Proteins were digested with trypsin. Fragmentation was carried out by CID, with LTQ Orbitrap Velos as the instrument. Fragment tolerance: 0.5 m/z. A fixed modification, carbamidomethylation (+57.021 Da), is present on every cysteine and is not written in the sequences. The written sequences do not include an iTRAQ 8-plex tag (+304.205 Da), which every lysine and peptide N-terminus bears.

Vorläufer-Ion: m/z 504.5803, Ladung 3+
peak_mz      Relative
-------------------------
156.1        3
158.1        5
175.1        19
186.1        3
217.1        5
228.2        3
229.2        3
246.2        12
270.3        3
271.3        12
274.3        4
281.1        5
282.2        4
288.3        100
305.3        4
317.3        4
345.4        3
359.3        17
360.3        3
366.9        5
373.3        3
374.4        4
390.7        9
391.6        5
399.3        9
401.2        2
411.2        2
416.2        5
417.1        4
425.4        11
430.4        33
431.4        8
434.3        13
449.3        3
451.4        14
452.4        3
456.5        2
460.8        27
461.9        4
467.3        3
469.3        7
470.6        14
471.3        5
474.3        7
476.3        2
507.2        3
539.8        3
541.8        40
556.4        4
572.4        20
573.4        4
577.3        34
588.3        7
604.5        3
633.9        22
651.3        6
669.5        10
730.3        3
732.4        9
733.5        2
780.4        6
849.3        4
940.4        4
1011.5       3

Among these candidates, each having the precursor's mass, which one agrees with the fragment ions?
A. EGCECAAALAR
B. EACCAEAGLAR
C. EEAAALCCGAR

Final answer: A, EGCECAAALAR.

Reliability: very strong
Assignments:
  158.1 y1-NH3
  175.1 y1
  228.2 y2-H2O
  246.2 y2
  359.3 y3
  360.3 y3 iso1
  366.9 y7^2
  390.7 b4^2
  430.4 y4
  434.3 b1
  470.6 b5^2
  539.8 y10^2
  541.8 b7^2
  572.4 y6
  573.4 y6 iso1
  577.3 b8^2
  633.9 b9^2
  651.3 b3
  669.5 b10^2
  732.4 y7
  733.5 y7 iso1
  780.4 b4
  940.4 b5
  1011.5 b6